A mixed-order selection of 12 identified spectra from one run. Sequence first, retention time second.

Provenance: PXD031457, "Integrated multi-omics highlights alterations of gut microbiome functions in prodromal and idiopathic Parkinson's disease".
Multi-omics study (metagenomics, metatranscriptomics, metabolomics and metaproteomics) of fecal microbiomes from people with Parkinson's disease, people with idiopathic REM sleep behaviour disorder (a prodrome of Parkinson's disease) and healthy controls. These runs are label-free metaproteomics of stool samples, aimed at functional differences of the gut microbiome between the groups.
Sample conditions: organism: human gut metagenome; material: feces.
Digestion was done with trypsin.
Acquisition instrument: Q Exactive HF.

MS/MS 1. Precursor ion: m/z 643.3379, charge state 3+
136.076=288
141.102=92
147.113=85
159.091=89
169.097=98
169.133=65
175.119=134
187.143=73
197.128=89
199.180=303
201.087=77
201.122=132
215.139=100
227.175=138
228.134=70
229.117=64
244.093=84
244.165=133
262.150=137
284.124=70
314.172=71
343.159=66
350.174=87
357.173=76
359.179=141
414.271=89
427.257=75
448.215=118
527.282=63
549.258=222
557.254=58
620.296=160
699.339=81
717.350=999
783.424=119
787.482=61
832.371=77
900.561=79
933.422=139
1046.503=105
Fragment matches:
| m/z | ion |
|---|---|
| 175.119 | y1 |
| 262.150 | y2 |
| 448.215 | y4 |
| 549.258 | y5 |
| 620.296 | y6 |
| 717.350 | y7 |
| 359.179 | y7^2+ |
| 832.371 | y8 |
| 933.422 | y9 |
| 1046.503 | y10 |
| 227.175 | b2 |
| 427.257 | b4 |
| 783.424 | b7 |
| 699.339 | y7-H2O |
| 350.174 | y7-H2O^2+ |
| 199.180 | a2 |
| 141.102 | int PA-CO |
| 169.097 | int PA |
| 187.143 | int LT-CO |
| 197.128 | int LT-H2O |
| 201.087 | int AE |
| 201.122 | int EV-CO |
| 215.139 | int LT |
| 228.134 | int LN |
| 229.117 | int EV |
| 244.093 | int NE |
| 284.124 | int DPA |
| 314.172 | int IAE |
| 343.159 | int NEV |
Assignment: LIAELNEVLTDPATGESR (firm)
Retention time: 96.3 min

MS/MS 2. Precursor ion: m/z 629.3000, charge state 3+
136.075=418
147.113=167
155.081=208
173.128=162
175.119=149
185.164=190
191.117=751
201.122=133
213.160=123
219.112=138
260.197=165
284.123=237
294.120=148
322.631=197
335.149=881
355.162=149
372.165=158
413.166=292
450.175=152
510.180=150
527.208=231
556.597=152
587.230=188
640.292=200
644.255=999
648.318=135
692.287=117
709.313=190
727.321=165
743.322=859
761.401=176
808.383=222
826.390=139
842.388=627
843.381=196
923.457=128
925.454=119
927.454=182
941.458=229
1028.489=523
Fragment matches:
| m/z | ion |
|---|---|
| 175.119 | y1 |
| 335.149 | y2 |
| 450.175 | y3 |
| 587.230 | y4 |
| 294.120 | y4^2+ |
| 644.255 | y5 |
| 322.631 | y5^2+ |
| 743.322 | y6 |
| 372.165 | y6^2+ |
| 842.388 | y7 |
| 941.458 | y8 |
| 1028.489 | y9 |
| 556.597 | y15^3+ |
| 219.112 | b2 |
| 191.117 | a2 |
| 155.081 | int PG |
| 173.128 | int LS-CO |
| 201.122 | int LS |
| 284.123 | int PGE |
| 413.166 | int PGEE |
| 527.208 | int PGEEN |
| 640.292 | int PGEENL |
Assignment: AFPGEENLSVVVGHDC(cam)R (firm)
Retention time: 81.5 min

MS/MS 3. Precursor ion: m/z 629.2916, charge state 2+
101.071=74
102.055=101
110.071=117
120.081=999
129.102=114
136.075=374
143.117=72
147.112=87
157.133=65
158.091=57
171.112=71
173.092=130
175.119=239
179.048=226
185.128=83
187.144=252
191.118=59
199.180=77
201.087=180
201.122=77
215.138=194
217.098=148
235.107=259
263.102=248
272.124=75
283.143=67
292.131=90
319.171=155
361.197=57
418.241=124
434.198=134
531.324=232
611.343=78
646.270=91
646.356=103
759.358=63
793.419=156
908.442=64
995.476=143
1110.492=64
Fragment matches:
| m/z | ion |
|---|---|
| 175.119 | y1 |
| 319.171 | y3 |
| 418.241 | y4 |
| 531.324 | y5 |
| 646.356 | y6 |
| 793.419 | y7 |
| 908.442 | y8 |
| 995.476 | y9 |
| 1110.492 | y10 |
| 263.102 | b2 |
| 158.091 | y1-NH3 |
| 235.107 | a2 |
| 120.081 | F immonium |
Assignment: FDSDFDLVSGR (firm)
Retention time: 77.0 min

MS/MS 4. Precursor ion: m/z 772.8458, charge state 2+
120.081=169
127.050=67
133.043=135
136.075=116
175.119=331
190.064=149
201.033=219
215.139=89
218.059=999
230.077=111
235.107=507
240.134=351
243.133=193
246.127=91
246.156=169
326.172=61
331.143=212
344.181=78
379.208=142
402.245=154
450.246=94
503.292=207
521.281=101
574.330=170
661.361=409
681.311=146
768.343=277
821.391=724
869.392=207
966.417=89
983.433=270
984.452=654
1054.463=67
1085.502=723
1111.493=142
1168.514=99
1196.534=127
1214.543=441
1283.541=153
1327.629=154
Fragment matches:
| m/z | ion |
|---|---|
| 175.119 | y1 |
| 246.156 | y2 |
| 402.245 | y4 |
| 503.292 | y5 |
| 574.330 | y6 |
| 661.361 | y7 |
| 821.391 | y8 |
| 984.452 | y9 |
| 1085.502 | y10 |
| 1214.543 | y11 |
| 1327.629 | y12 |
| 218.059 | b2 |
| 331.143 | b3 |
| 1196.534 | y11-H2O |
| 190.064 | a2 |
| 215.139 | int LE-CO |
| 243.133 | int LE |
| 326.172 | int LET-H2O |
| 344.181 | int LET |
| 133.043 | C(cam) immonium |
| 136.075 | Y immonium |
Assignment: GC(cam)LETYC(cam)SATGVAR (firm)
Retention time: 52.9 min

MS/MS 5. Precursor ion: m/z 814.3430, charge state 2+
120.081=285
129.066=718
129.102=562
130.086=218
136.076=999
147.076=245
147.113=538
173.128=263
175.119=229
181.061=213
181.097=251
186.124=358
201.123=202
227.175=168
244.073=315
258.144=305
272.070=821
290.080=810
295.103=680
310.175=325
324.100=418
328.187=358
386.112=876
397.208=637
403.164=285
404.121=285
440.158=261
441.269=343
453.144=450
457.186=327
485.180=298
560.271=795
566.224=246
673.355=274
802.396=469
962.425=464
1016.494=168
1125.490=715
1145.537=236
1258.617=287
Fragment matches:
| m/z | ion |
|---|---|
| 147.113 | y1 |
| 310.175 | y2 |
| 397.208 | y3 |
| 560.271 | y4 |
| 673.355 | y5 |
| 802.396 | y6 |
| 962.425 | y7 |
| 1125.490 | y8 |
| 290.080 | b2 |
| 404.121 | b3 |
| 129.102 | y1-H2O |
| 130.086 | y1-NH3 |
| 272.070 | b2-H2O |
| 386.112 | b3-H2O |
| 485.180 | b4-H2O |
| 324.100 | int YC(cam) |
| 403.164 | int C(cam)EI |
| 453.144 | int YC(cam)E |
| 566.224 | int YC(cam)EI |
| 136.076 | Y immonium |
Assignment: EC(cam)NVYC(cam)EIYSYK (firm)
Retention time: 76.6 min

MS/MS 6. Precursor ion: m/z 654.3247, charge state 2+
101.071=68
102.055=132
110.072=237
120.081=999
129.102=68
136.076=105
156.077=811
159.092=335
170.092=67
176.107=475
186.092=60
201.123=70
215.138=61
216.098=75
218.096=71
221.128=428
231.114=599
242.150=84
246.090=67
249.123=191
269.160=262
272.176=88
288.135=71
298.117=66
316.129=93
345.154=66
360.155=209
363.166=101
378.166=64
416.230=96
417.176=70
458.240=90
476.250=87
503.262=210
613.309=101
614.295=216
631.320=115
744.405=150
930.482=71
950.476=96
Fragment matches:
| m/z | ion |
|---|---|
| 156.077 | y1 |
| 269.160 | y2 |
| 416.230 | y3 |
| 503.262 | y4 |
| 631.320 | y5 |
| 744.405 | y6 |
| 930.482 | y7 |
| 249.123 | b2 |
| 378.166 | b3 |
| 613.309 | y5-H2O |
| 614.295 | y5-NH3 |
| 231.114 | b2-H2O |
| 360.155 | b3-H2O |
| 221.128 | a2 |
| 216.098 | int QS |
| 242.150 | int IQ |
| 288.135 | int EW-CO |
| 298.117 | int EW-H2O |
| 316.129 | int EW |
| 345.154 | int QSF-H2O |
| 363.166 | int QSF |
| 417.176 | int TEW |
| 476.250 | int IQSF |
| 101.071 | Q immonium |
| 102.055 | E immonium |
| 110.072 | H immonium |
| 120.081 | F immonium |
| 159.092 | W immonium |
Assignment: FTEWIQSFLH (firm)
Retention time: 113.5 min

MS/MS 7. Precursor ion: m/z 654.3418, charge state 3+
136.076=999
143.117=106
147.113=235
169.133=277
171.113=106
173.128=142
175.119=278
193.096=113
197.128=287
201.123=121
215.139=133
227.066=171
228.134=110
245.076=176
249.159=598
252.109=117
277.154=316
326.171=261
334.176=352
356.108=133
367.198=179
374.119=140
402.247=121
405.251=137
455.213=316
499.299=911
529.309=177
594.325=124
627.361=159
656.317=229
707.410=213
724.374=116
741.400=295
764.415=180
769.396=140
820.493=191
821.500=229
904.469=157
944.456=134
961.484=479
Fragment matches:
| m/z | ion |
|---|---|
| 175.119 | y1 |
| 402.247 | y4 |
| 499.299 | y5 |
| 627.361 | y6 |
| 741.400 | y7 |
| 904.469 | y8 |
| 961.484 | y9 |
| 277.154 | b2 |
| 334.176 | b3 |
| 724.374 | y7-NH3 |
| 944.456 | y9-NH3 |
| 249.159 | a2 |
| 143.117 | int IG-CO |
| 169.133 | int VP-CO |
| 171.113 | int IG |
| 197.128 | int VP |
| 228.134 | int AGV |
| 326.171 | int PVE |
| 455.213 | int PVEE |
| 136.076 | Y immonium |
Assignment: YIGVPVEEIGYNQPAGVR (firm)
Further peaks fit a co-eluting peptide: EDEIILNIGYK (2+, m/z 653.85): y1 147.113, b2 245.076, y3 367.198, b3 374.119, y5 594.325, y6 707.410, y7 820.493
Retention time: 87.1 min

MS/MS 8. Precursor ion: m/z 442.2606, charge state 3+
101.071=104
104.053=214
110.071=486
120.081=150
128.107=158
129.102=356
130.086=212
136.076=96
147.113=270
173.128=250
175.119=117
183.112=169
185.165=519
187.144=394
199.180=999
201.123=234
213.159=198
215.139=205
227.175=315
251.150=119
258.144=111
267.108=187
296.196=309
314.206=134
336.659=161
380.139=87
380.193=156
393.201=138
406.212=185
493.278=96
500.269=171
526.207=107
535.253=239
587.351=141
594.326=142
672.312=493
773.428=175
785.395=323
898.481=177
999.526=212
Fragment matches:
| m/z | ion |
|---|---|
| 147.113 | y1 |
| 406.212 | y3 |
| 535.253 | y4 |
| 672.312 | y5 |
| 336.659 | y5^2+ |
| 785.395 | y6 |
| 393.201 | y6^2+ |
| 898.481 | y7 |
| 999.526 | y8 |
| 500.269 | y8^2+ |
| 227.175 | b2 |
| 129.102 | y1-H2O |
| 130.086 | y1-NH3 |
| 258.144 | y2-NH3 |
| 199.180 | a2 |
| 173.128 | int VT-CO |
| 183.112 | int VT-H2O |
| 185.165 | int LV-CO |
| 187.144 | int TL-CO |
| 201.123 | int VT |
| 213.159 | int LV |
| 215.139 | int TL |
| 251.150 | int LH |
| 267.108 | int HE |
| 296.196 | int LVT-H2O |
| 314.206 | int LVT |
| 380.193 | int LHE |
| 493.278 | int LLHE |
| 526.207 | int HEMQ |
| 101.071 | Q immonium |
| 104.053 | M immonium |
| 110.071 | H immonium |
Assignment: ILVTLLHEMQK (firm)
Retention time: 84.4 min

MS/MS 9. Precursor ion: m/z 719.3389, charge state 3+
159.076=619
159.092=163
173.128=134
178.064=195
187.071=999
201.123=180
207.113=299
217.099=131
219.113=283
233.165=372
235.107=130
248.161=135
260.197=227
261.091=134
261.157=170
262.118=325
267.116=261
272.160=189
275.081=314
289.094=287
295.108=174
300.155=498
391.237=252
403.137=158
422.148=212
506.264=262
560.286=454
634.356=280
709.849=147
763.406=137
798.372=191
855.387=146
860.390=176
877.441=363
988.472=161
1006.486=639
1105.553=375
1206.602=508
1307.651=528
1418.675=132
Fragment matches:
| m/z | ion |
|---|---|
| 260.197 | y2 |
| 391.237 | y3 |
| 506.264 | y4 |
| 634.356 | y5 |
| 763.406 | y6 |
| 877.441 | y7 |
| 1006.486 | y8 |
| 1105.553 | y9 |
| 1206.602 | y10 |
| 1307.651 | y11 |
| 798.372 | y13^2+ |
| 855.387 | y14^2+ |
| 187.071 | b2 |
| 300.155 | b3 |
| 988.472 | y8-H2O |
| 1418.675 | y12-NH3 |
| 709.849 | y12-NH3^2+ |
| 159.076 | a2 |
| 272.160 | a3 |
| 173.128 | int TV-CO |
| 201.123 | int TV |
| 233.165 | int IF-CO |
| 261.157 | int IF |
| 262.118 | int FN |
| 275.081 | int NC(cam) |
| 289.094 | int C(cam)Q |
| 403.137 | int NC(cam)Q |
| 422.148 | int FNC(cam) |
Assignment: GEIFNC(cam)QTTVENEKDMLK (firm)
Retention time: 74.3 min

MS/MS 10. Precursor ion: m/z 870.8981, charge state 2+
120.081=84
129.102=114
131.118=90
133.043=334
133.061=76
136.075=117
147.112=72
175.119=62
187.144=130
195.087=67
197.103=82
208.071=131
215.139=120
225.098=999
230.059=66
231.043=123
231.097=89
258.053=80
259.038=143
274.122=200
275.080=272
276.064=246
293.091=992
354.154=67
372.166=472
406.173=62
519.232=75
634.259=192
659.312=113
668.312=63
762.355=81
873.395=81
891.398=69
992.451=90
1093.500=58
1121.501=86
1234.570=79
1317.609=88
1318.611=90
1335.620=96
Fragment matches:
| m/z | ion |
|---|---|
| 133.061 | y1 |
| 293.091 | y2 |
| 406.173 | y3 |
| 225.098 | b2 |
| 372.166 | b3 |
| 519.232 | b4 |
| 634.259 | b5 |
| 762.355 | b6 |
| 891.398 | b7 |
| 992.451 | b8 |
| 1234.570 | b10 |
| 1335.620 | b11 |
| 668.312 | b11^2+ |
| 275.080 | y2-H2O |
| 276.064 | y2-NH3 |
| 354.154 | b3-H2O |
| 873.395 | b7-H2O |
| 1317.609 | b11-H2O |
| 659.312 | b11-H2O^2+ |
| 197.103 | a2 |
| 187.144 | int LT-CO |
| 215.139 | int LT |
| 231.097 | int ET |
| 274.122 | int IC(cam) |
| 120.081 | F immonium |
| 133.043 | C(cam) immonium |
| 1318.611 | b11-H2O isotope |
Assignment: SHFFDKETELTIC(cam)N (firm)
Retention time: 72.8 min

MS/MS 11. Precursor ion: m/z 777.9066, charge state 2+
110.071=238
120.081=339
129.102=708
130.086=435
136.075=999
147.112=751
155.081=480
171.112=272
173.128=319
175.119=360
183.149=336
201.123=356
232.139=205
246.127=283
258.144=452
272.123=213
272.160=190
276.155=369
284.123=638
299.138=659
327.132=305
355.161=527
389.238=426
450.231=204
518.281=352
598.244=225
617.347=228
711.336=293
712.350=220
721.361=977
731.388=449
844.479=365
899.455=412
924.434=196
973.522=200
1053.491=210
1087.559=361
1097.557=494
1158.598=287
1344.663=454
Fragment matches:
| m/z | ion |
|---|---|
| 147.112 | y1 |
| 276.155 | y2 |
| 389.238 | y3 |
| 518.281 | y4 |
| 617.347 | y5 |
| 731.388 | y6 |
| 844.479 | y7 |
| 973.522 | y8 |
| 1087.559 | y9 |
| 1158.598 | y10 |
| 1344.663 | y12 |
| 721.361 | y13^2+ |
| 711.336 | b7 |
| 129.102 | y1-H2O |
| 130.086 | y1-NH3 |
| 258.144 | y2-H2O |
| 712.350 | y13-H2O^2+ |
| 450.231 | b5-H2O |
| 183.149 | a2 |
| 155.081 | int PG |
| 284.123 | int PGE |
| 355.161 | int PGEA |
| 598.244 | int PGEANE |
Assignment: IPGEANELNVELEK (firm)
Retention time: 72.0 min

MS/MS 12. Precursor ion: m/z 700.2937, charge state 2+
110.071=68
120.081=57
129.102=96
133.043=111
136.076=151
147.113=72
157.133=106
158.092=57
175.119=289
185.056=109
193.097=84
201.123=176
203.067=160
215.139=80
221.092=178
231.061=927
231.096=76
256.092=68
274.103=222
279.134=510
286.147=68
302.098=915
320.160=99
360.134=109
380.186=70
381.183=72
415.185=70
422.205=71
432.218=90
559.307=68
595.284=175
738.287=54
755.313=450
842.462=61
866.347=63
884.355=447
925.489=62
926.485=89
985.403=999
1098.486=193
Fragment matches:
| m/z | ion |
|---|---|
| 175.119 | y1 |
| 432.218 | y3 |
| 595.284 | y4 |
| 755.313 | y5 |
| 884.355 | y6 |
| 985.403 | y7 |
| 1098.486 | y8 |
| 231.061 | b2 |
| 302.098 | b3 |
| 415.185 | b4 |
| 158.092 | y1-NH3 |
| 286.147 | y2-NH3 |
| 738.287 | y5-NH3 |
| 866.347 | y6-H2O |
| 203.067 | a2 |
| 274.103 | a3 |
| 215.139 | int LT |
| 231.096 | int TE |
| 133.043 | C(cam) immonium |
| 136.076 | Y immonium |
Assignment: DDALTEC(cam)YEQR (firm)
Retention time: 46.7 min